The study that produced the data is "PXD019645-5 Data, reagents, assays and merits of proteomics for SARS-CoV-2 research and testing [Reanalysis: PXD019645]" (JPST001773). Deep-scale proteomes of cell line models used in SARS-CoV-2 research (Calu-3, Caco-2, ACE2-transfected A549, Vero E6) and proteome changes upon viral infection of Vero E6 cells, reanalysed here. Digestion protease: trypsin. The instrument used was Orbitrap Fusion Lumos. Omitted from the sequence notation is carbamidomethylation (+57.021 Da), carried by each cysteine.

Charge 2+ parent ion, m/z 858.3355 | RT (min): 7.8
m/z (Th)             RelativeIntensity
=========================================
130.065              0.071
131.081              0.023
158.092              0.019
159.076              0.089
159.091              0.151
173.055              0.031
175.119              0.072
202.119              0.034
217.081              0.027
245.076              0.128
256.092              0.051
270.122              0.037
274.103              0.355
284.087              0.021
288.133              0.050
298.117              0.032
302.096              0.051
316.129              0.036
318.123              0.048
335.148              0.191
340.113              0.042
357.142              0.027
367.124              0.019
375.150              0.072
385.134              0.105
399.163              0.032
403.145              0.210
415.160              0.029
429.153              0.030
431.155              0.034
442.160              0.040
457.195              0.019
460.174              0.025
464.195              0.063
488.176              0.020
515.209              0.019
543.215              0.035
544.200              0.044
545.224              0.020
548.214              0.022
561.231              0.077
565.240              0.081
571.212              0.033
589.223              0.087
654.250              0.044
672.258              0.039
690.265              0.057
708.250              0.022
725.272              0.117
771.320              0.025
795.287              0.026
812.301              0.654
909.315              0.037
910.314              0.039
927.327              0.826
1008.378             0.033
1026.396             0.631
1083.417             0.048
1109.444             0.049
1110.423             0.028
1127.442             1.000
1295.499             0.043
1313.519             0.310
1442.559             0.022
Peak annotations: 175.119 [y1 +R], 335.148 [y2 +C], 464.195 [y3 +E], 565.240 [y4 +T], 725.272 [y5 +C], 812.301 [y6 +S], 927.327 [y7 +D], 1026.396 [y8 +V], 1127.442 [y9 +T], 1313.519 [y10 +W], 1442.559 [y11 +E], 159.076 [b2 +TG], 274.103 [b3 +D], 403.145 [b4 +E], 589.223 [b5 +W], 690.265 [b6 +T], 158.092 [y1-NH3], 318.123 [y2-NH3], 548.214 [y4-NH3], 909.315 [y7-H2O], 1008.378 [y8-H2O], 1110.423 [y9-NH3], 1295.499 [y10-H2O], 256.092 [b3-H2O], 385.134 [b4-H2O], 571.212 [b5-H2O], 672.258 [b6-H2O], 131.081 [a2], 375.150 [a4], 561.231 [a5], 173.055 [internal GD], 217.081 [internal DE-CO], 245.076 [internal DE], 270.122 [internal WT-H2O], 284.087 [internal GDE-H2O], 288.133 [internal WT], 298.117 [internal EW-H2O], 302.096 [internal GDE], 316.129 [internal EW], 431.155 [internal DEW], 488.176 [internal GDEW], 159.091 [imm(W)], 910.314 [y7-H2O iso1]
First choice: TGDEWTVDSCTECR (0.99)
Calculated mass: 1714.6563 Da
Error: +0.1 ppm
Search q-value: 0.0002
Measured neutral mass: 1714.656 Da
Residues whose order the peaks leave open: T1-G2